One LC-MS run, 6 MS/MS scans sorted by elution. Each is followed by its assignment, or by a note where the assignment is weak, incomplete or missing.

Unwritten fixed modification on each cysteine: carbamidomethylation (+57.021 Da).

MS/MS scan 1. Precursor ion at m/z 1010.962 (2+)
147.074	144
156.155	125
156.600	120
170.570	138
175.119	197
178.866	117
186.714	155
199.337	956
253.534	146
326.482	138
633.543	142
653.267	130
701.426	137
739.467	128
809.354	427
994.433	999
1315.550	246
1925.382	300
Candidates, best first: not identified

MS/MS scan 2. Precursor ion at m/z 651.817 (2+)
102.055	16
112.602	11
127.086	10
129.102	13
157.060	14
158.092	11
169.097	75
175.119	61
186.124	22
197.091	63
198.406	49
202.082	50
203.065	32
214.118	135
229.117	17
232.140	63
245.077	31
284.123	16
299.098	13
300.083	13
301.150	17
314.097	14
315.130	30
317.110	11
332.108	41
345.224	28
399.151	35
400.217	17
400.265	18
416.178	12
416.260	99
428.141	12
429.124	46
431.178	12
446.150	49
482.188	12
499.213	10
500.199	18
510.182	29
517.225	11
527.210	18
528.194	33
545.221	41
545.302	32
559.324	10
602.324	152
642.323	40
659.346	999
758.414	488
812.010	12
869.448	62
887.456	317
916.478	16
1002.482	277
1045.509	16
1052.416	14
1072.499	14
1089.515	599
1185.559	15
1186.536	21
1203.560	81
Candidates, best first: no confident match

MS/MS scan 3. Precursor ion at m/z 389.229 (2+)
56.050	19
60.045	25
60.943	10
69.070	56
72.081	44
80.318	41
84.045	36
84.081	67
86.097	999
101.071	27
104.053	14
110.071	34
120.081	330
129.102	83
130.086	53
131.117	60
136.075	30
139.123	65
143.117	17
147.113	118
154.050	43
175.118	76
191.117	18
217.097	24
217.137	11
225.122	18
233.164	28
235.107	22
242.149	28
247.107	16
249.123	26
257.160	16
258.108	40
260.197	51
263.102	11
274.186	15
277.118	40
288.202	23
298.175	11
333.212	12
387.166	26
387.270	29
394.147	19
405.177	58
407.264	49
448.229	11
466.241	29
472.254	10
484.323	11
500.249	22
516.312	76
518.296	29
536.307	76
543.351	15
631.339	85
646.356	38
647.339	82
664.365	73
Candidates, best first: unidentified

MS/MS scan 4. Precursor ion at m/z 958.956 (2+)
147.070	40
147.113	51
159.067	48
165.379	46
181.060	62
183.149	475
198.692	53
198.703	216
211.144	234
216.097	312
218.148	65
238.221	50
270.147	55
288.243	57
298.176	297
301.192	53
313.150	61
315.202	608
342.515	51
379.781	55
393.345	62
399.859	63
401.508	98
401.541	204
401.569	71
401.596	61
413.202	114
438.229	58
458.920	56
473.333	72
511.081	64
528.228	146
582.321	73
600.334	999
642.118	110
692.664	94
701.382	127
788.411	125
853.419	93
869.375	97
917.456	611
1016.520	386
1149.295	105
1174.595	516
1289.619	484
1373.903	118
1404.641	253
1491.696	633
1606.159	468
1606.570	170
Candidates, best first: unidentified

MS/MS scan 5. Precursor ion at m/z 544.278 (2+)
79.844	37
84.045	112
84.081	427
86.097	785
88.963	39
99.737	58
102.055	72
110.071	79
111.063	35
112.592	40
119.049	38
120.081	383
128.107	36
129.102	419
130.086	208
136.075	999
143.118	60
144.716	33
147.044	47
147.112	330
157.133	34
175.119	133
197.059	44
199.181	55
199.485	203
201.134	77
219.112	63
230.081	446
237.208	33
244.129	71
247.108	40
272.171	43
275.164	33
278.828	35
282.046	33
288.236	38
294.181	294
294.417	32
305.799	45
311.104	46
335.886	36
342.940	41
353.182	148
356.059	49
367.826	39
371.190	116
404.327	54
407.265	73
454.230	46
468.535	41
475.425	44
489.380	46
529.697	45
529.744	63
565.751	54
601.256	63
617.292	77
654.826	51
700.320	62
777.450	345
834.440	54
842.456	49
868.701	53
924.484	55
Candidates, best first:
1. YM(ox)EQLIFK - 0.70
Explained peaks: y1+ at 147.112, y2+ at 294.181, y3+ at 407.265, y6+ at 777.450, y7+ at 924.484, b2+ at 311.104, y1-H2O+ at 129.102, y1-NH3+ at 130.086, y7-NH3++ at 454.230, b2-CH4SO+ at 247.108, b5-CH4SO+ at 617.292, EQL-H2O internal at 353.182, EQL internal at 371.190, immonium E-H2O at 84.045, immonium K-NH3 at 84.081, immonium L/I at 86.097, immonium E at 102.055, immonium F at 120.081, immonium Y at 136.075

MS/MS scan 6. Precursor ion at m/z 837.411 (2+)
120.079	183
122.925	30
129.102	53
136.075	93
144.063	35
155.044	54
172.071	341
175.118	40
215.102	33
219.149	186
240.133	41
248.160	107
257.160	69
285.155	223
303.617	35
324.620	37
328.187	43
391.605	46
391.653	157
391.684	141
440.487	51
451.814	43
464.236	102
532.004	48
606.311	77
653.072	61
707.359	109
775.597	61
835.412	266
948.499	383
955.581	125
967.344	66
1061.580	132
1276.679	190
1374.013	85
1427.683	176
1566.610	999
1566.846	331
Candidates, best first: not identified
A peptide near this m/z would explain some peaks: GNLLTNLLQTAASETK, 2+, precursor 837.46. Ions: b2+ at 172.071, y2+ at 248.160, b3+ at 285.155, y4+ at 464.236, y6+ at 606.311, y7+ at 707.359, y8+ at 835.412, y9+ at 948.499, y10+ at 1061.580, y12+ at 1276.679

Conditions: Organism: Schistosoma mansoni. Reanalysis of shotgun proteomics data from dissected esophageal fragments of adult Schistosoma mansoni worms, aimed at characterising esophageal gland proteins (such as MEG proteins) as potential vaccine antigens. The original design compared esophageal fragments with the posterior male body as a reference proteome. The sample: material: esophageal fragment of adult worm; time: adult, 45 days after mouse infection. The proteins underwent trypsin digestion. Note that the instrument was Q Exactive HF.